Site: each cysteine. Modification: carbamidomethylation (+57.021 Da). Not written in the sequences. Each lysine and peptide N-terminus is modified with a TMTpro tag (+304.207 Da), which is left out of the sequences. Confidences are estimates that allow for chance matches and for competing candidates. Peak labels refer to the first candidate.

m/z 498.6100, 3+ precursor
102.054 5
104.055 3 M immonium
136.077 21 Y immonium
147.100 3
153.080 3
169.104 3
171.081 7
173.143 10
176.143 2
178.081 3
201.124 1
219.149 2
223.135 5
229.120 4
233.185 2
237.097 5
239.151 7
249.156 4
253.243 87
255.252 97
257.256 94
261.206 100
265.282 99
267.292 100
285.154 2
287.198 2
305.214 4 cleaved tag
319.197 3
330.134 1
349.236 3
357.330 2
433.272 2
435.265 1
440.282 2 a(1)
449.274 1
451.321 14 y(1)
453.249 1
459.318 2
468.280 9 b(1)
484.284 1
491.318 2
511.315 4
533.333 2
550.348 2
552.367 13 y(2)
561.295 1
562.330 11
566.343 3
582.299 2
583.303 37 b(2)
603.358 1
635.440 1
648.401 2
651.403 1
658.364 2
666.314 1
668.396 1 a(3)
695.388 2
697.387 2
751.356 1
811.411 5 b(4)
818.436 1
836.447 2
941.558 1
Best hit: YDIDMTK, probable, 90%
Molecular formula: C54[13C]14H110N10[15N]4O20S | Calculated monoisotopic mass: 1492.8093 Da | Precursor mass error: -0.7 ppm | Share of listed intensity explained: 13% | Backbone bonds with an ion: 5 of 6 | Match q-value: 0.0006 | Neutral mass: 1492.808 Da | Order not shown by the fragments: I3-D4

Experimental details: Species of origin: Cricetulus griseus. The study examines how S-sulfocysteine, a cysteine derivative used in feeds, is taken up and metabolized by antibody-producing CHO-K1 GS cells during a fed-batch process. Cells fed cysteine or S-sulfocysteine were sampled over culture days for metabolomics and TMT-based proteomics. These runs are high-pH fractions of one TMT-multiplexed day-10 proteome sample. Conditions of this sample: run type: fraction series; strain: CHO-K1 GS; material: cells; extract: tryptic peptides, high pH reversed-phase fraction; fraction: fraction 2. Digest: trypsin. These spectra were measured on timsTOF Pro.